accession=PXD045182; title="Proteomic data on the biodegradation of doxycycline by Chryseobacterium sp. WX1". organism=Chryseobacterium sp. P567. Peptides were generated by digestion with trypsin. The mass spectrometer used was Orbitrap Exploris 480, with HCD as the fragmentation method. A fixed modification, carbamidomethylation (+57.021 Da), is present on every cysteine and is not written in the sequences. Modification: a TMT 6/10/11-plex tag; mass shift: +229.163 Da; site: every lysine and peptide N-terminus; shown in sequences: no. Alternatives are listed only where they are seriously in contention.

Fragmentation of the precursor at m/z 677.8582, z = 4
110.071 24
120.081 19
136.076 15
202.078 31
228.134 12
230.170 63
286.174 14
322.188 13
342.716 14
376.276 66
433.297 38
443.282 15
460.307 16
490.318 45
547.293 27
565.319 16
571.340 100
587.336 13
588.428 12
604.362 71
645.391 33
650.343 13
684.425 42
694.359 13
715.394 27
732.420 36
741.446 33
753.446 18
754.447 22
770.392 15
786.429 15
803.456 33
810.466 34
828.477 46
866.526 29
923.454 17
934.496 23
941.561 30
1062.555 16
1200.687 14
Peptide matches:
- VNQIGSLSETM[Oxidation]AAVQMAQNNK (prob. 98%)
Modifications: oxidation on M11; Chemical formula: C107[13C]8H196N30[15N]2O38S2; Monoisotopic mass: 2707.4039 Da; Bond coverage: 13 of 20; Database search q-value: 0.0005; Source protein: Enolase (eno, A0AAD0YXQ1); Location: 341-361; Neutral mass: 2707.404 Da; Stretches of unproven order: V1-N2, S8-V14
Peak annotations:
228.13 → internal VQ
230.17 → intact tag
376.28 → y1
443.28 → b2
490.32 → y2
571.34 → b3
587.34 → y3-NH3
604.36 → y3
684.43 → b4
715.39 → y4-NH3
732.42 → y4
741.45 → b5
786.43 → y5-NH3
803.46 → y5
810.47 → b6-H2O
828.48 → b6
934.50 → y6
941.56 → b7
1062.56 → y7